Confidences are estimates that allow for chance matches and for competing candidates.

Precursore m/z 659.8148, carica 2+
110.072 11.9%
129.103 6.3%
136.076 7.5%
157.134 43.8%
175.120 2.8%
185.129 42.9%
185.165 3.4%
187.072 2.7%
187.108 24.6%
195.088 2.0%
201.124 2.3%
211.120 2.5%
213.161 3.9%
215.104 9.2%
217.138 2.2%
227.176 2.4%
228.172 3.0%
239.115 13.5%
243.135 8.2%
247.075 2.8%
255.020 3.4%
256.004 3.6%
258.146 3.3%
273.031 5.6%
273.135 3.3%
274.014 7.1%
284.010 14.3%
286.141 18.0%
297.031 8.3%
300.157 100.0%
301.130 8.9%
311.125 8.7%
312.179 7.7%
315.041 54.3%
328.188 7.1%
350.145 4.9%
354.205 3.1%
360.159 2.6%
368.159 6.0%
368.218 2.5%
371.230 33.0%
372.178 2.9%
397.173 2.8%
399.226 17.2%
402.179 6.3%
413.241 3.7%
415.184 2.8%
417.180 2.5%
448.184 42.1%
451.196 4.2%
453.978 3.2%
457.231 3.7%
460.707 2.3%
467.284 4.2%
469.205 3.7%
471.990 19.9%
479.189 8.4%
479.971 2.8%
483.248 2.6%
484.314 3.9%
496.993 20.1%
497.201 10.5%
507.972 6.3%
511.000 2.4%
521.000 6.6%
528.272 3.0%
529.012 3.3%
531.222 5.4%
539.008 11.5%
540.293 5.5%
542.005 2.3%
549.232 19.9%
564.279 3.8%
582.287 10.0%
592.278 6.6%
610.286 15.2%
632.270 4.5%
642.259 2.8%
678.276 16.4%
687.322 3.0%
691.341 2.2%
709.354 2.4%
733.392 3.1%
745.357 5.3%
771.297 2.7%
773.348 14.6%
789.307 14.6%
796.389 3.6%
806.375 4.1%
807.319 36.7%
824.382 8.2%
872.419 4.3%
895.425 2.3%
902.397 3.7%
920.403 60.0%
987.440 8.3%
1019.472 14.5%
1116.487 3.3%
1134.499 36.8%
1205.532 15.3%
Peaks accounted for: 311.125: y2, 448.184: y3, 549.232: y4, 678.276: y5, 807.319: y6, 920.403: y7, 460.707: y7^2+, 1019.472: y8, 1134.499: y9, 1205.532: y10, 185.129: b2, 300.157: b3, 399.226: b4, 531.222: y4-18, 789.307: y6-18, 902.397: y7-18, 1116.487: y9-18, 157.134: a2, 371.230: a4, 185.165: internal-VL-28, 187.072: internal-AD, 187.108: internal-DV-28, 211.120: internal-TH-28, 213.161: internal-VL, 215.104: internal-DV, 239.115: internal-TH, 243.135: internal-LE, 273.135: internal-HY-28, 286.141: internal-ADV, 301.130: internal-HY, 328.188: internal-DVL, 350.145: internal-ETH-18, 368.159: internal-ETH, 372.178: internal-LEE, 402.179: internal-THY, 457.231: internal-DVLE, 497.201: internal-EETH, 110.072: imm. H, 136.076: imm. Y
Possible identities:
#1 LADVLEETHYE (near certain)
Modifications: none
Calculated mass: 1317.6089 Da
Error: +4.7 ppm
Cleavages seen: 9 of 10
Protein match: cGMP-dependent protein kinase 1 (PRKG1, Q13976)
Protein positions: 233-243
Protein's organism: Homo sapiens
Measured neutral mass: 1317.615 Da

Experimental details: Source organism: Homo sapiens. Fragmentation | HCD.